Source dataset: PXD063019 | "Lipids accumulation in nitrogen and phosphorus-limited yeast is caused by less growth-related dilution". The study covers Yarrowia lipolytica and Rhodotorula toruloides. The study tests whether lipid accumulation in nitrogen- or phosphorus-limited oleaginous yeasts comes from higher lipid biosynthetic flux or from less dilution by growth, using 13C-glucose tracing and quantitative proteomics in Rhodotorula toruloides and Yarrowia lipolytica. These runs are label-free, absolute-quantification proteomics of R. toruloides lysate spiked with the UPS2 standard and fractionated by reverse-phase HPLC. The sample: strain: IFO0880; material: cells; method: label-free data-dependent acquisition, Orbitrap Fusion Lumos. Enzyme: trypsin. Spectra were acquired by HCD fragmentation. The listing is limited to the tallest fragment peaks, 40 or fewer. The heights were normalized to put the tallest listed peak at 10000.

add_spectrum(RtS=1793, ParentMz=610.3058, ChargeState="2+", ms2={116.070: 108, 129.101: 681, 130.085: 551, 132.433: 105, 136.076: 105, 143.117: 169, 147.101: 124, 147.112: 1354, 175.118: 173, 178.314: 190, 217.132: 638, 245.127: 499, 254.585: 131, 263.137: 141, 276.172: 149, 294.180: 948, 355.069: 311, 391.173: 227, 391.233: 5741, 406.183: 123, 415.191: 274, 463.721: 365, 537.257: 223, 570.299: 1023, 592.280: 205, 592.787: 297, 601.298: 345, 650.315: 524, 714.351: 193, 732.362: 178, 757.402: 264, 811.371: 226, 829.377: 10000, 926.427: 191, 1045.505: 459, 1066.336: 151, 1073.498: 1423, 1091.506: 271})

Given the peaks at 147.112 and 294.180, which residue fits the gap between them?
The spacing of 147.068 matches phenylalanine (F), whose residue mass is 147.068.

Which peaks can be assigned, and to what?
147.112 (y1) | 294.180 (y2) | 391.233 (y3) | 650.315 (y6) | 570.299 (b5) | 714.351 (b7) | 829.377 (b8) | 415.191 (b8++) | 926.427 (b9) | 463.721 (b9++) | 1073.498 (b10) | 537.257 (b10++) | 129.101 (y1-H2O) | 130.085 (y1-NH3) | 276.172 (y2-H2O) | 811.371 (b8-H2O) | 406.183 (b8-H2O++) | 143.117 (a2) | 1045.505 (a10) | 601.298 (parent-H2O++) | 217.132 (internal-PF-CO) | 245.127 (internal-PF)

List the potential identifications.
GLRQDSGDPFK
Match confidence: confident, 99%
Other possibilities: none

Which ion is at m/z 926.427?
The annotation at m/z 926.427 is b9, which stands for the first 9 residues (GLRQDSGDP), charge 1+.